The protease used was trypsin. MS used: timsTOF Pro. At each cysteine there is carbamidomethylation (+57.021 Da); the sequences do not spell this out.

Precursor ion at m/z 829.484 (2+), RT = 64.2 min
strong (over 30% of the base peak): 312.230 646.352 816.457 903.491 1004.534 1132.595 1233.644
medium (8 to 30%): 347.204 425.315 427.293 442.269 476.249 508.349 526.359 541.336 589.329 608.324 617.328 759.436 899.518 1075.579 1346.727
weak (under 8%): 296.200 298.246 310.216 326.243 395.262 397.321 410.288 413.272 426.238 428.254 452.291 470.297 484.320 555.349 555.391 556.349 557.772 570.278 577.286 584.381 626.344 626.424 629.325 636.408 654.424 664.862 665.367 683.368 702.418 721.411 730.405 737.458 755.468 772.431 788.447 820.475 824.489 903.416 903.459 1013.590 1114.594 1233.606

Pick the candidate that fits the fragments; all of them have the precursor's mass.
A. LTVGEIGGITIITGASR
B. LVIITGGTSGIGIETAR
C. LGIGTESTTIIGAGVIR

The peptide is LVIITGGTSGIGIETAR (B). Count of matched b and y ions: 0 for A, 12 for B and 1 for C.

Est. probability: 98%
Peaks accounted for:
  1004.534 y10
  903.491 y9
  646.352 y6
  816.457 y8
  759.436 y7
  427.293 int(VIIT)
  589.329 y5
  476.249 y4
  347.204 y3
  899.518 b10
  326.243 b3
  820.475 p-H2O^2
  755.468 b8
  654.424 b7
  824.489 b9-H2O
  636.408 b7-H2O
  737.458 b8-H2O
  629.325 y6-NH3
  298.246 a3
  626.424 a7